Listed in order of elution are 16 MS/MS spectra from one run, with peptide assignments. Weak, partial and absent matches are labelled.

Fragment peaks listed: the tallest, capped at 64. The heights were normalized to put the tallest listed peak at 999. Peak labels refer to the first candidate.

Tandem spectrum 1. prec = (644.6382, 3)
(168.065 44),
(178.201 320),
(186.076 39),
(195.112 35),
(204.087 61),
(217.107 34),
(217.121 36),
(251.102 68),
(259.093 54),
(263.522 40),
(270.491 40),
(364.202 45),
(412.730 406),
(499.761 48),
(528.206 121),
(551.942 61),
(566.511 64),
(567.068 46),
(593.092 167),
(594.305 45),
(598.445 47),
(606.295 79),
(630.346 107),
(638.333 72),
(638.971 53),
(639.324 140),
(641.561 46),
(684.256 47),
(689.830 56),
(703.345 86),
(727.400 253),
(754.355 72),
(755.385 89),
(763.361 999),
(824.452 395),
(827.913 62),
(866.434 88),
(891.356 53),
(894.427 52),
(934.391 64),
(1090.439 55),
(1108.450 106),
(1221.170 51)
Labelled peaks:
630.346: y5
727.400: y6 +P
364.202: y6²⁺
824.452: y7 +P
412.730: y7²⁺
499.761: y9²⁺ +SS
763.361: y16²⁺
551.942: y17³⁺ +K
606.295: y18³⁺ +Y
934.391: b10
1108.450: b12 +SS
259.093: y2-H2O
754.355: y16-H2O²⁺
1090.439: b12-H2O
251.102: a2
195.112: internal PP
Candidates, best first:
* DYKPSGGGGDSSPPPKKEE, probability 90%

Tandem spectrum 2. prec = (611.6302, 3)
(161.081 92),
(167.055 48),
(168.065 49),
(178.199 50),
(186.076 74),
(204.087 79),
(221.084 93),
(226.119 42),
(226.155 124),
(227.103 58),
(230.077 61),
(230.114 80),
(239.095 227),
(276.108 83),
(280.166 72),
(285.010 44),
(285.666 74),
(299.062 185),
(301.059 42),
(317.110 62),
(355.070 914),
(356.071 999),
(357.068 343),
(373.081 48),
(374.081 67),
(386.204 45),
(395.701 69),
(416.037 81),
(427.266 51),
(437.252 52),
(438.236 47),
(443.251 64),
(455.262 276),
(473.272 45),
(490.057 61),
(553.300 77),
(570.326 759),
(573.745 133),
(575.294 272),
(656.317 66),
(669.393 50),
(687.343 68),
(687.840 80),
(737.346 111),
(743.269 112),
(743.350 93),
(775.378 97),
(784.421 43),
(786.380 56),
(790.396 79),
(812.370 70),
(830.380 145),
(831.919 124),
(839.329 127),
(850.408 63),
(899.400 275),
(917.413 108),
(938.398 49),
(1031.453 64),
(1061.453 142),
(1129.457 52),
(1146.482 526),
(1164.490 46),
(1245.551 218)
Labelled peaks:
473.272: y4
570.326: y5 +P
285.666: y5²⁺
669.393: y6 +V
784.421: y7 +D
227.103: b2 +EP
1164.490: b11
226.119: y2-H2O
455.262: y4-H2O
553.300: y5-NH3
656.317: b6-H2O
743.350: b7-H2O
830.380: b8-H2O
917.413: b9-H2O
1031.453: b10-H2O
1146.482: b11-H2O
573.745: b11-H2O²⁺
1245.551: b12-H2O
786.380: b15-H2O²⁺
850.408: b16-H2O²⁺
317.110: internal SND
Candidates, best first:
* EPVPHNSSSNDVPKTQP, probability 90%

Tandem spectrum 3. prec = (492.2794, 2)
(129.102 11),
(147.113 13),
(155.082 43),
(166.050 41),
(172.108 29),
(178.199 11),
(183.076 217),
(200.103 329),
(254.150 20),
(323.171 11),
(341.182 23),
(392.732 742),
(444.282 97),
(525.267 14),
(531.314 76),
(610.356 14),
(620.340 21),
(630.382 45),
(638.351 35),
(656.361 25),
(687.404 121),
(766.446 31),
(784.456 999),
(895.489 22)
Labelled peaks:
147.113: y1 +K
444.282: y4 +PSL
531.314: y5 +S
630.382: y6 +V
687.404: y7 +G
784.456: y8 +P
392.732: y8²⁺
200.103: b2 +AQ
129.102: y1-H2O
766.446: y8-H2O
895.489: y9-NH3
183.076: b2-NH3
172.108: a2
155.082: internal PG
254.150: internal PGV
341.182: internal PGVS
525.267: internal PGVSPS
Candidates, best first:
* AQPGVSPSLK, probability 99%

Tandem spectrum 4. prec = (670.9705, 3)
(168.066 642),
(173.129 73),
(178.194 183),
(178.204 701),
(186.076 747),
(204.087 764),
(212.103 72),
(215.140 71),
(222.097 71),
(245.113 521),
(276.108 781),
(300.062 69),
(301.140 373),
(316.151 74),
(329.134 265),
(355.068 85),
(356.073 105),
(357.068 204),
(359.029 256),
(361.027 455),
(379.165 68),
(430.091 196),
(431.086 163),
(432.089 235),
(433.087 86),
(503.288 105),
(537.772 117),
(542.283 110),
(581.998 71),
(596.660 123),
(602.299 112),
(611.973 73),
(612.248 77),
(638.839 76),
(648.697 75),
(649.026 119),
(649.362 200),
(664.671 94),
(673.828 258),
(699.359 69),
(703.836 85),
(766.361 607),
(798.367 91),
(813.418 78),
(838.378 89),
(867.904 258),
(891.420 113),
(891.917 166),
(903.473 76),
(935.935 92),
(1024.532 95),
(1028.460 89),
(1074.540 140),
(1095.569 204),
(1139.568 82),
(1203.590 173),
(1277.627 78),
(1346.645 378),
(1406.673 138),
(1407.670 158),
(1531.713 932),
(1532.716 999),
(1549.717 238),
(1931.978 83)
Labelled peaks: none made
Candidates, best first: not identified

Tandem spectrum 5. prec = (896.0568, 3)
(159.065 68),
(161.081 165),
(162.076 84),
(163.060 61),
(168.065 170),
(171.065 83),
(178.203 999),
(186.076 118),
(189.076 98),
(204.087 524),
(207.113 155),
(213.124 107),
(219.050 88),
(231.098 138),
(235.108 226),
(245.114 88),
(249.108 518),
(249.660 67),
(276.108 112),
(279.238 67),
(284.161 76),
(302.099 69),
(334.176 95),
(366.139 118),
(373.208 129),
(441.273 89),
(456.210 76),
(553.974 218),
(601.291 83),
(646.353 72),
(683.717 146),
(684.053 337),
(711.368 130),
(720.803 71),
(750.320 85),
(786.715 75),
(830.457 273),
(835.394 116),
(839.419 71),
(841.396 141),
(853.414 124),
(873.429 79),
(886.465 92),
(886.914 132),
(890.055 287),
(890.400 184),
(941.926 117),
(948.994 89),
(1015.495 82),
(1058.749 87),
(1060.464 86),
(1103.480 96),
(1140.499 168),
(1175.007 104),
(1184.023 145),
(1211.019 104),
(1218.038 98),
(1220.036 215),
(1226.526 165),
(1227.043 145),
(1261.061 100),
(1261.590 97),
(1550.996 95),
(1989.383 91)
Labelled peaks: none made
Candidates, best first: unassigned

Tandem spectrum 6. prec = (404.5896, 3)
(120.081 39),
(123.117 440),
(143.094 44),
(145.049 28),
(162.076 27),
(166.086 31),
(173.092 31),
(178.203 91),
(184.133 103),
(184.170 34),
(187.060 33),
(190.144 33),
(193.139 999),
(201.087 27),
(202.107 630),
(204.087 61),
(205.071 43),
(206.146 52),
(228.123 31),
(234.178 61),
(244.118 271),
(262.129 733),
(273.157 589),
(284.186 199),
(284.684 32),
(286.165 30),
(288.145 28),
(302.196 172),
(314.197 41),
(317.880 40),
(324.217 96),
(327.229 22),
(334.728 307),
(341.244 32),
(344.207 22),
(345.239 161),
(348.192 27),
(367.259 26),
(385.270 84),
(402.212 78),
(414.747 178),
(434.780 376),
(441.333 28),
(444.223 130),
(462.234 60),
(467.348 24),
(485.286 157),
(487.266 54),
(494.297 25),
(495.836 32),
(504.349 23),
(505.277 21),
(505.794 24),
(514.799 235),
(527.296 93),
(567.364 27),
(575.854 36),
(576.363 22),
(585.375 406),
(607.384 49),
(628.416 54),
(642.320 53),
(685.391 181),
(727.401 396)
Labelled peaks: none made
Candidates, best first: no confident match

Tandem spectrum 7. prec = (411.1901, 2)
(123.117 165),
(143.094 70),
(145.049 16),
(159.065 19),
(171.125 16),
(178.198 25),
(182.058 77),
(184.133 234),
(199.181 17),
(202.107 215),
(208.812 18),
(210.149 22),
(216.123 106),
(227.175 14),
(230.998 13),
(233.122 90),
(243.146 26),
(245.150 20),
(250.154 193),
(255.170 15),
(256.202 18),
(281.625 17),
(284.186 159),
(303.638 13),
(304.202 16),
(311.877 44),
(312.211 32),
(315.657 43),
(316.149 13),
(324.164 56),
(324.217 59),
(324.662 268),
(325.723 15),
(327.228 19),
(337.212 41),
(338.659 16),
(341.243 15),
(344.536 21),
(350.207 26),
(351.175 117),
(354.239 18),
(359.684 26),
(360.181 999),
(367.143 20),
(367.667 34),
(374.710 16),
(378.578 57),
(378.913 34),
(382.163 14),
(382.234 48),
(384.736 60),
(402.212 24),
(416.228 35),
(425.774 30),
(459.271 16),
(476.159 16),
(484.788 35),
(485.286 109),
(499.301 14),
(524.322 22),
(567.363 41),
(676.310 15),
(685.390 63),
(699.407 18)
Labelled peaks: none made
Candidates, best first: no reliable match

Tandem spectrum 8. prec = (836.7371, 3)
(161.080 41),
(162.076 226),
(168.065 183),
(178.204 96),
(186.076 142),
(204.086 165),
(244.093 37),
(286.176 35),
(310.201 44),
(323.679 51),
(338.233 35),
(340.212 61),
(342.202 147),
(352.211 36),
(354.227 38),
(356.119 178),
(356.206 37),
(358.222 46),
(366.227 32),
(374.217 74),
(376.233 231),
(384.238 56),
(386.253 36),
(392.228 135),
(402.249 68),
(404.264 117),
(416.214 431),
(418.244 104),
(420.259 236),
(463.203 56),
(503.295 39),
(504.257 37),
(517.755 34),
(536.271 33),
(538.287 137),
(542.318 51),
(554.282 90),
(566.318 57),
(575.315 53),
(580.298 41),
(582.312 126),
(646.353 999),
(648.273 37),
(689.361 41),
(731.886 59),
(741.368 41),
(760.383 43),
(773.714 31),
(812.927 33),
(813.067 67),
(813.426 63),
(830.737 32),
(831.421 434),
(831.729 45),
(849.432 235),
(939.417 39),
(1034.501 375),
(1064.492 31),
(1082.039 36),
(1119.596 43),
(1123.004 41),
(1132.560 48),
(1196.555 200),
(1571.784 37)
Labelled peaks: none made
Candidates, best first: none found

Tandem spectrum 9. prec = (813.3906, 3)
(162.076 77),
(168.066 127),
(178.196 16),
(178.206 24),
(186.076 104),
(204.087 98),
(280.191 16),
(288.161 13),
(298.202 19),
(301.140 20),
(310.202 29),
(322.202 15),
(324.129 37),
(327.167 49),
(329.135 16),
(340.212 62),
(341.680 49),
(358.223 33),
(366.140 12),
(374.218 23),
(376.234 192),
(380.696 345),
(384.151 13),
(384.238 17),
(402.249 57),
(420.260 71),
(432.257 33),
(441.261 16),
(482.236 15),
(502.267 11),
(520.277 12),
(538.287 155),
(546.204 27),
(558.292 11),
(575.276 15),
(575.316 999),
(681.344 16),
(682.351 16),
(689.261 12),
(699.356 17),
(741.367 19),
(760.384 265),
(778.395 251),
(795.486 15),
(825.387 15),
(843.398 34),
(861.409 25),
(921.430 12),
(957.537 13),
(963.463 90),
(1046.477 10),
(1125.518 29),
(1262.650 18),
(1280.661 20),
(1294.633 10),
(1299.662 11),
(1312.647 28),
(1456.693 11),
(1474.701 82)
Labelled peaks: none made
Candidates, best first: no confident match

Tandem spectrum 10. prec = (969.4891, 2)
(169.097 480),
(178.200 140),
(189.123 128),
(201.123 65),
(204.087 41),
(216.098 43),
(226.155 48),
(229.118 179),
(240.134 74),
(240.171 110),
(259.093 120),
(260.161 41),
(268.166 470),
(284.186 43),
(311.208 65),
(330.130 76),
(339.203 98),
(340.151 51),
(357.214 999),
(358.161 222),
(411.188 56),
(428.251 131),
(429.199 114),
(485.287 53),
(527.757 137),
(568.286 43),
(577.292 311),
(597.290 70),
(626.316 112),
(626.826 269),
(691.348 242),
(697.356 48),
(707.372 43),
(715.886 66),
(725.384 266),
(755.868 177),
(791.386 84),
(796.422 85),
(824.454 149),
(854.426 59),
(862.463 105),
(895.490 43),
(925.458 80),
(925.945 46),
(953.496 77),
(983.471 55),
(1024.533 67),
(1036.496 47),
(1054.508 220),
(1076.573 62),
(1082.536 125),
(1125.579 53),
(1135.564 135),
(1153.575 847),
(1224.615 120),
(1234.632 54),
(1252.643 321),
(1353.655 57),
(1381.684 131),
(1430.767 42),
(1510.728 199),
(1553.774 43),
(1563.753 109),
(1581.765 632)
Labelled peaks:
189.123: y2 +VA
260.161: y3 +A
357.214: y4 +P
428.251: y5 +A
229.118: b2 +EV
358.161: b3 +E
429.199: b4 +A
725.384: b7 +PKA
854.426: b8 +E
983.471: b9 +E
1054.508: b10 +A
527.757: b10²⁺
1153.575: b11 +V
577.292: b11²⁺
1252.643: b12 +V
626.826: b12²⁺
1381.684: b13 +E
691.348: b13²⁺
1510.728: b14 +E
755.868: b14²⁺
1581.765: b15 +A
791.386: b15²⁺
339.203: y4-H2O
340.151: b3-H2O
411.188: b4-H2O
707.372: b7-H2O
1036.496: b10-H2O
1135.564: b11-H2O
568.286: b11-H2O²⁺
1234.632: b12-H2O
1563.753: b15-H2O
201.123: a2
1125.579: a11
1553.774: a15
169.097: internal AP
226.155: internal PK
240.134: internal APA
259.093: internal EE
268.166: internal PAV
330.130: internal AEE
626.316: internal PKAEEA
Candidates, best first:
* EVEAPKAEEAVVEEAPAVA, probability 99%

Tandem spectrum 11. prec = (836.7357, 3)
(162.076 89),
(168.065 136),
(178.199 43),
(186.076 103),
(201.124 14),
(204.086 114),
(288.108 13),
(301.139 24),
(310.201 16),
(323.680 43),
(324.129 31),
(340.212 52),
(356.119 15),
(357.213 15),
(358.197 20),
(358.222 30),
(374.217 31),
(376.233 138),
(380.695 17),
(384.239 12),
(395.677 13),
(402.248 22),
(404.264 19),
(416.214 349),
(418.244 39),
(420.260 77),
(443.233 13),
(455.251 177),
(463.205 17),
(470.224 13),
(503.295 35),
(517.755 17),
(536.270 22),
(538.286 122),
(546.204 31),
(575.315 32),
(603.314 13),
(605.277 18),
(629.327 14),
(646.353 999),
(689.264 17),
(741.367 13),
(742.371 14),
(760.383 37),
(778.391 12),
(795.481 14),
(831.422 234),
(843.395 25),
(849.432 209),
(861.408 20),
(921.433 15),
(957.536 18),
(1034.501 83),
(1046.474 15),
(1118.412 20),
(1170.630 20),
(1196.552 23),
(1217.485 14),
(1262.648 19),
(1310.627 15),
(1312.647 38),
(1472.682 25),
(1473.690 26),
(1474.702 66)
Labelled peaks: none made
Candidates, best first: none found

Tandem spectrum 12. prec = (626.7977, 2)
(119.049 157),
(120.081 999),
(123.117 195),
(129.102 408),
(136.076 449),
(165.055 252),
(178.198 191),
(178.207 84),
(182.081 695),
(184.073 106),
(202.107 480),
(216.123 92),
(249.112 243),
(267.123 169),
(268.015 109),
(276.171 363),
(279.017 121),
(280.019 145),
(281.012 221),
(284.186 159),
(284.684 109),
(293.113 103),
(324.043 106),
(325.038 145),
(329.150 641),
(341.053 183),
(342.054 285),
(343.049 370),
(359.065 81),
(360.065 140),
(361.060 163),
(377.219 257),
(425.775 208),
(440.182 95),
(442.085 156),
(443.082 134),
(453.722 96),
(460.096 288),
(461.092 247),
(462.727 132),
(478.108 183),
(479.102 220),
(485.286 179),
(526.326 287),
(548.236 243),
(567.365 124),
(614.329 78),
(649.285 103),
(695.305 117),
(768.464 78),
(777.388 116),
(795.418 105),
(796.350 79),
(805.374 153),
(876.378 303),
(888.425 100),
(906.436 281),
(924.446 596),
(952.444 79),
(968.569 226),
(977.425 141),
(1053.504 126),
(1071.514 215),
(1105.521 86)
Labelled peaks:
182.081: y1 +Y
329.150: y2 +F
876.378: y7
977.425: y8 +T
1105.521: y9 +K
276.171: b2 +FK
377.219: b3 +T
924.446: b8
462.727: b8²⁺
1071.514: b9 +F
440.182: y3-H2O
614.329: b6-H2O
777.388: b7-H2O
906.436: b8-H2O
453.722: b8-H2O²⁺
1053.504: b9-H2O
293.113: internal YE
548.236: internal PGTYE
695.305: internal PGTYEF
120.081: immonium F
136.076: immonium Y
Candidates, best first:
* FKTPGTYEFY, probability 95%

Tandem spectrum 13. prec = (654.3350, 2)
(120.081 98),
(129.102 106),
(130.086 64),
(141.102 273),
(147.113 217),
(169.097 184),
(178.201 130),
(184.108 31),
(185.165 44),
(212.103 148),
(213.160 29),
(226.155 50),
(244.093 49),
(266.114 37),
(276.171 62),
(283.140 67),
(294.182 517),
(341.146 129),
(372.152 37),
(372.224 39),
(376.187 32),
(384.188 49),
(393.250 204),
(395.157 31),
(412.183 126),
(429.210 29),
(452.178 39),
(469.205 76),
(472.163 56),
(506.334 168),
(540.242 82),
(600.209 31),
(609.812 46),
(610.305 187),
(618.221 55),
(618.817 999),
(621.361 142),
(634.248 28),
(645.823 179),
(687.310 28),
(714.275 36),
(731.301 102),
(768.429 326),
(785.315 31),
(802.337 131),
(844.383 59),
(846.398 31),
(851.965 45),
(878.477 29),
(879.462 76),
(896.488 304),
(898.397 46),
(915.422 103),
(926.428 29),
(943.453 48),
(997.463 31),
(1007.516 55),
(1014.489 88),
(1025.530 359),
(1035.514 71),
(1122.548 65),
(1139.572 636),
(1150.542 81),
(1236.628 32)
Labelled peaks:
147.113: y1 +K
294.182: y2 +F
393.250: y3 +V
506.334: y4 +I
621.361: y5 +D
768.429: y6 +F
896.488: y7 +Q
1025.530: y8 +E
1139.572: y9 +N
1236.628: y10 +P
618.817: y10²⁺
169.097: b2 +AP
283.140: b3 +N
412.183: b4 +E
540.242: b5 +Q
687.310: b6 +F
802.337: b7 +D
915.422: b8 +I
1014.489: b9 +V
129.102: y1-H2O
130.086: y1-NH3
276.171: y2-H2O
878.477: y7-H2O
879.462: y7-NH3
1007.516: y8-H2O
1122.548: y9-NH3
609.812: y10-H2O²⁺
610.305: y10-NH3²⁺
266.114: b3-NH3
395.157: b4-NH3
785.315: b7-NH3
898.397: b8-NH3
997.463: b9-NH3
141.102: a2
384.188: a4
645.823: parent-NH3²⁺
184.108: internal PN-CO
185.165: internal IV-CO
212.103: internal PN
213.160: internal IV
244.093: internal NE
341.146: internal PNE
372.152: internal NEQ
376.187: internal FDI
469.205: internal PNEQ
731.301: internal PNEQFD
120.081: immonium F
Candidates, best first:
* APNEQFDIVFK, probability 99%

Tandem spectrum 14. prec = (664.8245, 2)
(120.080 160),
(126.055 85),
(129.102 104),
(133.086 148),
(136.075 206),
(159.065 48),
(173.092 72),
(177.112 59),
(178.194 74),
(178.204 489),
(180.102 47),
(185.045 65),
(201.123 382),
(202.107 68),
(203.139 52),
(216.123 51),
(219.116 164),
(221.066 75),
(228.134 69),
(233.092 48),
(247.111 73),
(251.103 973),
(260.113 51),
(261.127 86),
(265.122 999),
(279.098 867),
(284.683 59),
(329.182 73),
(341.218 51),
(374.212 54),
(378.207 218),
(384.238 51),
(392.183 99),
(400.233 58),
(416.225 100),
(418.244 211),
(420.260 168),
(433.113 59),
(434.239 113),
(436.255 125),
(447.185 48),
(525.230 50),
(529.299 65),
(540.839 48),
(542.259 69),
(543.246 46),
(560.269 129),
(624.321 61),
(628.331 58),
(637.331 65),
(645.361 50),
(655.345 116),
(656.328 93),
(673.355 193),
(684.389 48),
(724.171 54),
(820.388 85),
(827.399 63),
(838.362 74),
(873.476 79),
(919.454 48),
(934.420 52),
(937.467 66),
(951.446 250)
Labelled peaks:
265.122: y2 +M[Oxidation]V
378.207: y3 +I
937.467: y9
279.098: b2 +DY
392.183: b3 +I
838.362: b8
951.446: b9 +L
201.123: y2-CH4SO
247.111: y2-H2O
873.476: y9-CH4SO
919.454: y9-H2O
934.420: b9-NH3
251.103: a2
228.134: internal NL
261.127: internal IM[Oxidation]
329.182: internal TNL
341.218: internal NLI
374.212: internal LIM[Oxidation]
136.075: immonium Y
Candidates, best first:
* DYIGSSTNLIM[Oxidation]V, probability 85%
* anything else, probability 15%

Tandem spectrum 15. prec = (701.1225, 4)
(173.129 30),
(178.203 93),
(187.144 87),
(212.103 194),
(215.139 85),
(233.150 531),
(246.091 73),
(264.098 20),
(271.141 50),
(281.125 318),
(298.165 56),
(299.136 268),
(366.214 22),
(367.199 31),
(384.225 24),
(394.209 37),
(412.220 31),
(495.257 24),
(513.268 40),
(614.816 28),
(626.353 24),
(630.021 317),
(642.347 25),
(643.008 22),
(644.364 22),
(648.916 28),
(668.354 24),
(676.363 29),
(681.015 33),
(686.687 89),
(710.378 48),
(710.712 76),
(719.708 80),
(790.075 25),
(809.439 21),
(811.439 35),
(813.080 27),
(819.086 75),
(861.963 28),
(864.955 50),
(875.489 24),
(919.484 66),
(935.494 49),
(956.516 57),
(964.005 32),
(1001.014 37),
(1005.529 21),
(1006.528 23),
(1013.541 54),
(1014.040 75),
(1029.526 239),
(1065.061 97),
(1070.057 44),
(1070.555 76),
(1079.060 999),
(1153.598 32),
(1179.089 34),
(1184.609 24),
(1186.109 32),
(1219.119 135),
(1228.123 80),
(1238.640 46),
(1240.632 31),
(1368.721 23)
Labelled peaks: none made
Candidates, best first: none found

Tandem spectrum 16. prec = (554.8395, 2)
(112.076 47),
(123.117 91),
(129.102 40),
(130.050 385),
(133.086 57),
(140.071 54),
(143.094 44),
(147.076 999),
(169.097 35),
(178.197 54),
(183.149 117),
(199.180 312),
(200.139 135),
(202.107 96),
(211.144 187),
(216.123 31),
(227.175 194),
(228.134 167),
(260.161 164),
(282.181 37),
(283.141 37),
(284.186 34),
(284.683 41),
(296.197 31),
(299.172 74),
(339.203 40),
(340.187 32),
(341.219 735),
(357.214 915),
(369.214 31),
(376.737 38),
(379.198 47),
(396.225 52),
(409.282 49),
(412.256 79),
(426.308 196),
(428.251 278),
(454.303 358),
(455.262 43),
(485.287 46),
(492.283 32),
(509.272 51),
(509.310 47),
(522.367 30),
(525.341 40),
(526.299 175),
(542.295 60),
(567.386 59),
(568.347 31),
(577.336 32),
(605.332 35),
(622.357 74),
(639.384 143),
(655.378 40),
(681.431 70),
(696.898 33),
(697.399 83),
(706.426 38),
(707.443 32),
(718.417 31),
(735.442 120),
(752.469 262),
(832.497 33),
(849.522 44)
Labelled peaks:
147.076: y1 +Q
260.161: y2 +L
357.214: y3 +P
428.251: y4 +A
542.295: y5 +N
655.378: y6 +I
227.175: b2 +LI
341.219: b3 +N
454.303: b4 +I
567.386: b5 +I
681.431: b6 +N
752.469: b7 +A
849.522: b8 +P
130.050: y1-NH3
339.203: y3-H2O
340.187: y3-NH3
735.442: b7-NH3
832.497: b8-NH3
199.180: a2
426.308: a4
169.097: internal AP
183.149: internal PL-CO
200.139: internal IN-CO
211.144: internal PL
228.134: internal IN
282.181: internal APL
283.141: internal NAP
299.172: internal INA
396.225: internal INAP
412.256: internal IINA
455.262: internal NIIN
Candidates, best first:
* LINIINAPLQ, probability 99%

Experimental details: Sample origin: Physcomitrium patens. Sample conditions: material: gametophore; extract: endogenous peptides. Data were acquired on peptides that had not been treated with a protease. Spectra from Q Exactive HF, fragmentation method HCD.